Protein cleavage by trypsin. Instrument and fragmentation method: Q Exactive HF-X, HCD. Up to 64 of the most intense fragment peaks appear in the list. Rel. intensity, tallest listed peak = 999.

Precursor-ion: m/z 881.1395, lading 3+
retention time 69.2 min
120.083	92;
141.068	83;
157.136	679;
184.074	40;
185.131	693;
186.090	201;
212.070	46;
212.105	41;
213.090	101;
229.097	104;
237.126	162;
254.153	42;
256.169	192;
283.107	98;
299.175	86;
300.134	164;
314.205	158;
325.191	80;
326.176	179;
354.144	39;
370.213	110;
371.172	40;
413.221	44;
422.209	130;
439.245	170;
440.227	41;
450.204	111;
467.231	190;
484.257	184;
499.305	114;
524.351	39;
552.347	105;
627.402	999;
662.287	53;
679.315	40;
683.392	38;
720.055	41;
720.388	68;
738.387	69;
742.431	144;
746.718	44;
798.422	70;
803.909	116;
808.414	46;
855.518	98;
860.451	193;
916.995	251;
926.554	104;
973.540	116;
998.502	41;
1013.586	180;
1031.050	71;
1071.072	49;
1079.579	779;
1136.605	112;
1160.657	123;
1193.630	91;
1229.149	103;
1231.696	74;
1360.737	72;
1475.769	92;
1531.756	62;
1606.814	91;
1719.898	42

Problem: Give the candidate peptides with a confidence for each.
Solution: ALANNPDILLMDEAFSALDPLNRK, probability 99%

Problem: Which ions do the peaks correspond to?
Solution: 627.402 = y5, 1079.579 = y19(2+), 185.131 = b2, 157.136 = a2, 916.995 = y16(2+), 186.090 = int AN, 860.451 = y15(2+), 256.169 = b3, 467.231 = b5-NH3, 484.257 = b5, 1013.586 = y9, 326.176 = int PDI, 300.134 = int ANN, 314.205 = y5(2+), 742.431 = y6, 1160.657 = y10, 803.909 = y14(2+), 973.540 = y17(2+), 1136.605 = y20(2+), 370.213 = b4, 552.347 = int PDILL, 229.097 = int NN, 926.554 = y8, 1229.149 = y22(2+), 213.090 = int PD, 855.518 = y7, 1475.769 = y13, 120.083 = imm F, 1193.630 = y21(2+), 1606.814 = y14, 299.175 = int LAN, 325.191 = int PLN, 1231.696 = y11, 1360.737 = y12, 1031.050 = y18(2+), 738.387 = y13(2+), 1071.072 = y19-NH3(2+), 413.221 = int LANN, 1719.898 = y15, 212.105 = int NP, 679.315 = b7-NH3, 683.392 = int PDILLM

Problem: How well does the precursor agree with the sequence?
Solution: Theoretical m/z = 881.1267, thus error = +14.6 ppm.

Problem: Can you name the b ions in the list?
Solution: b2, b3, b4 and b5.

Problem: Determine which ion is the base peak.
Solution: mz=627.402; ion=y5; description=the last 5 residues (PLNRK), charge 1+

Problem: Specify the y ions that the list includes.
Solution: y5, y6, y7, y8, y9, y10, y11, y12, y13, y14, y15, y16, y17, y18, y19, y20, y21 and y22.